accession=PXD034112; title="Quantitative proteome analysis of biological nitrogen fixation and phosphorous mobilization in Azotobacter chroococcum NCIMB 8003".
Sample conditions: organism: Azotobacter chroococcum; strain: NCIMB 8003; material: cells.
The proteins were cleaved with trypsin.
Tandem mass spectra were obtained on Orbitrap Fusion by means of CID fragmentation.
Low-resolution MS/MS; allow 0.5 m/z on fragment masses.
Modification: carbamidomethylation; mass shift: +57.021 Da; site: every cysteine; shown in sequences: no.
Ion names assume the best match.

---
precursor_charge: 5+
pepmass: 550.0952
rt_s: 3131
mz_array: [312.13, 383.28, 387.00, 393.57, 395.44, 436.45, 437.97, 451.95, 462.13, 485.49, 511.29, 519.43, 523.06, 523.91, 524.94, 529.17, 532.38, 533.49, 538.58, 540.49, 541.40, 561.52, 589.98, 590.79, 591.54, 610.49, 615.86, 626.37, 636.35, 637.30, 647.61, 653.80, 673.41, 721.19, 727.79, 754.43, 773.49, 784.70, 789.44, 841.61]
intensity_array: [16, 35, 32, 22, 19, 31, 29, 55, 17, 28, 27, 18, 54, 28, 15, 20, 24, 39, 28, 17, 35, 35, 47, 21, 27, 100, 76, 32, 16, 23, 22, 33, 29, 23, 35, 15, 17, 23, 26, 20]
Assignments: 312.13: y2 | 383.28: y3 | 511.29: y4 | 626.37: y5 | 754.43: y6 | 541.40: y9^2+ | 589.98: y10^2+ | 653.80: y11^2+ | 436.45: y11^3+ | 727.79: y12^2+ | 523.06: y13^3+ | 841.61: y14^2+ | 615.86: y15^3+ | 789.44: b6 | 395.44: b6^2+ | 451.95: b7^2+ | 533.49: b8^2+ | 721.19: b11^2+ | 561.52: y14^3+ or b4
Plausible peptides:
1. KREFVEIYDLFKPQQAQDQAHR - 99%
Chemical formula: C123H188N36O36
Theoretical neutral mass: 2745.3987 Da
Mass error: +14.9 ppm
Explained intensity: 54%
Bonds covered: 13 of 21
Residues whose order the peaks leave open: K1-E6, Q14-A16, H21-R22